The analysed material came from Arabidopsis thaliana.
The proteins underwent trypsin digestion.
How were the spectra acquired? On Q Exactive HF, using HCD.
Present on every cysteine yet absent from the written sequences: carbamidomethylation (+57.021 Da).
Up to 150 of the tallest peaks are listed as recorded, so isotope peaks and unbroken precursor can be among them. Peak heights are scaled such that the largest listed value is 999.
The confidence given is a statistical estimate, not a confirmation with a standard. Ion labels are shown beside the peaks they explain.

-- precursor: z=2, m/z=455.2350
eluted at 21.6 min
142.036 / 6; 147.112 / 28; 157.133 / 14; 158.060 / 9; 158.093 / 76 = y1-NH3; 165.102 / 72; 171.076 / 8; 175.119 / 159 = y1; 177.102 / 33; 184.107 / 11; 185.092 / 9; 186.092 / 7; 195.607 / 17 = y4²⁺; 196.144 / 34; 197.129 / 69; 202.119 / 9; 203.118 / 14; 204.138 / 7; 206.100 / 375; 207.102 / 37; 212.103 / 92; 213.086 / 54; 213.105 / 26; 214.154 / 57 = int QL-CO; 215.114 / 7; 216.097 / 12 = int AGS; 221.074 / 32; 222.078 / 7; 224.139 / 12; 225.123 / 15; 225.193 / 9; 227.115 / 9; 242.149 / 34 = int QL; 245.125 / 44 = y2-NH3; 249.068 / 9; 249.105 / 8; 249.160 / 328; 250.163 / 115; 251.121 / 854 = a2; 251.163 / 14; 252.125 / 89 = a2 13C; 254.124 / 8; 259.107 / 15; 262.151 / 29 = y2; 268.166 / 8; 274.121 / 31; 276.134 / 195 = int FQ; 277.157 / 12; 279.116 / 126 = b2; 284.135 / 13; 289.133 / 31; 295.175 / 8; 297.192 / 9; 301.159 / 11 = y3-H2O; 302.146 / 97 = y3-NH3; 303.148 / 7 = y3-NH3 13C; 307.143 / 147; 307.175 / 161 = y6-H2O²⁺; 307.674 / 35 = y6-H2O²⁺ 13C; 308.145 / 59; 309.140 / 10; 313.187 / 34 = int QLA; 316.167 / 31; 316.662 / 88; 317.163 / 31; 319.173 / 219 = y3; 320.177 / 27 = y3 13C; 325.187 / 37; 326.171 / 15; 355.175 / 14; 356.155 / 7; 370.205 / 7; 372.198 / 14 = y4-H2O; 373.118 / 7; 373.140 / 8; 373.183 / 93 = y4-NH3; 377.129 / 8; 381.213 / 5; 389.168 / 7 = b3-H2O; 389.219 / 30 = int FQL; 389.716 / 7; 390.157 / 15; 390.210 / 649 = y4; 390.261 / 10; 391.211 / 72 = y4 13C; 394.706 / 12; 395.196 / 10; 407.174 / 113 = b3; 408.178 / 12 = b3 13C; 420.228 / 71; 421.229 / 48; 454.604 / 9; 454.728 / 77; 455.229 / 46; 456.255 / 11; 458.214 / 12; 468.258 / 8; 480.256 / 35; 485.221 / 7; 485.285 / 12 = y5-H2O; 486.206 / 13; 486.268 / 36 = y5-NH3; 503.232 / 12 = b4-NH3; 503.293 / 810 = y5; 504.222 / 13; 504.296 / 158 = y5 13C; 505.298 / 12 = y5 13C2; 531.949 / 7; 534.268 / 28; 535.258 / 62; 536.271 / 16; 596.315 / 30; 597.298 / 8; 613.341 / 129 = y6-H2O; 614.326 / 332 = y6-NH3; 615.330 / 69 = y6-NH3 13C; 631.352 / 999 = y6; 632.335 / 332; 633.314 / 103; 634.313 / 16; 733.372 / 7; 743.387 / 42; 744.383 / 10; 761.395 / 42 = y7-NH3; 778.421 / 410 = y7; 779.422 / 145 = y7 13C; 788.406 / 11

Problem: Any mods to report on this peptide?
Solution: None to report.

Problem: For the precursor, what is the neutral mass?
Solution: 908.455 Da = 2 × (m/z − 1.00728).

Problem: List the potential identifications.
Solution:
1) MFQLAGSR (0.99)